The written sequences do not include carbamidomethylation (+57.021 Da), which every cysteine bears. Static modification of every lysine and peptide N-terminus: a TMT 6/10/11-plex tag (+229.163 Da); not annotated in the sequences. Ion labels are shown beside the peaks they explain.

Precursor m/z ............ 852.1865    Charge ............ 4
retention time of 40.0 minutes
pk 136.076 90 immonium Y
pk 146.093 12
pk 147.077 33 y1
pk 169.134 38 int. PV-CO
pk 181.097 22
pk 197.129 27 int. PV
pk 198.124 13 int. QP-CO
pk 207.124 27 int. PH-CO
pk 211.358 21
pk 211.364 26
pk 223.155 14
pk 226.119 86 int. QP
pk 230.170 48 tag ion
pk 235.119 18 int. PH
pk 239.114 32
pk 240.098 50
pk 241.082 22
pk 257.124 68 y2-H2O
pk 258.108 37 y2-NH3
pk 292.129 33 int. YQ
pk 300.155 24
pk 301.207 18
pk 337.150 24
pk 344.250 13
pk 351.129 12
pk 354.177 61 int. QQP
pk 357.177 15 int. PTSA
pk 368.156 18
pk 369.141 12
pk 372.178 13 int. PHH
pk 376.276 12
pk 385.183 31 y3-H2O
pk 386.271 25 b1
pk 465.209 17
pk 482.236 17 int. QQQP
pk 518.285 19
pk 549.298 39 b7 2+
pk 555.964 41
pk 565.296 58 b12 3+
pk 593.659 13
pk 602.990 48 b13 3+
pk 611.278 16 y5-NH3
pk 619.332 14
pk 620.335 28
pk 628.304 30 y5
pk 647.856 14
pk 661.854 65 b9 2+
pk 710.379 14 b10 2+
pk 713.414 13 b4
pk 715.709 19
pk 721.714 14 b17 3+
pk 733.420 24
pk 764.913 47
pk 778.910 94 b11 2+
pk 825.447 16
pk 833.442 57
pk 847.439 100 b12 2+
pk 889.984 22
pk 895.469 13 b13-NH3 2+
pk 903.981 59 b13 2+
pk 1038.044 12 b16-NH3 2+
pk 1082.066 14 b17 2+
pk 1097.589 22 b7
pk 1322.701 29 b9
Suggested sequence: RPTEQQQPQPHHIPTSAPVYQQPQQQQ
Probability correct: 90%
Other contenders: none found
Molecular formula: C145[13C]4H230N45[15N]O46
Calculated mass: 3404.7177 Da
Matched intensity: 66%
Backbone bonds with an ion: 11 of 26
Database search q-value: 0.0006
Precursor neutral mass: 3404.717 Da
Residues whose order the peaks leave open: P2-E4, P8-Q9, P14-A17, P18-Q22, P23-Q26

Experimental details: The sample originates from Mus musculus. Digestion was done with trypsin. Mass spectrometer used: Q Exactive HF.